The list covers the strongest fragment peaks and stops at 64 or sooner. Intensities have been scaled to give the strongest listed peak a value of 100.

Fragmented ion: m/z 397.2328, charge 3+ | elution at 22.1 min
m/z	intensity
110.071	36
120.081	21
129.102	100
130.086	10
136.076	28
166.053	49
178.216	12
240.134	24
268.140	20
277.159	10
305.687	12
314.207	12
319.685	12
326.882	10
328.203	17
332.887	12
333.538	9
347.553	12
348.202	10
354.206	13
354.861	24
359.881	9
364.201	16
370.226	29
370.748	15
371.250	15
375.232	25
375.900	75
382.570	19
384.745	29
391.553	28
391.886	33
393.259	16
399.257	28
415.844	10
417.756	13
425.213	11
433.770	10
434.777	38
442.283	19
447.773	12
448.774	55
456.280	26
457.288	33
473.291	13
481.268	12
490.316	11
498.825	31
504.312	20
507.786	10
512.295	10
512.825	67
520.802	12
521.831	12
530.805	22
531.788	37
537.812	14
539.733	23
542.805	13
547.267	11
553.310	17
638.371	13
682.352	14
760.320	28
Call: RRQTLLQKM[Oxidation] [medium] / ARRGITLQKM[Oxidation] [very low]
Neutral mass: 1188.677 Da
Ions assigned for the leading candidate: 166.053 [y(1)], 328.203 [b(5)^2+], 375.900 [parent-CH4SO^3+], 384.745 [b(6)^2+], 391.553 [parent-NH3^3+], 391.886 [parent-NH3^3+ 13C], 448.774 [b(7)^2+], 456.280 [int QTLL], 504.312 [b(8)-NH3^2+], 512.825 [b(8)^2+], 638.371 [b(5)-NH3]

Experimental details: Taxon: Homo sapiens. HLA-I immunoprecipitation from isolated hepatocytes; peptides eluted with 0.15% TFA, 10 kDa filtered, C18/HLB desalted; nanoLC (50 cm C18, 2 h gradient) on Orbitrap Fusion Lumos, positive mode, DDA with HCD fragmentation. Recorded for this sample: extract: HLA-I bound peptides (immunoprecipitation). Undigested sample; no protease applied. For these measurements the instrument was Orbitrap Fusion Lumos and fragmentation was done by HCD.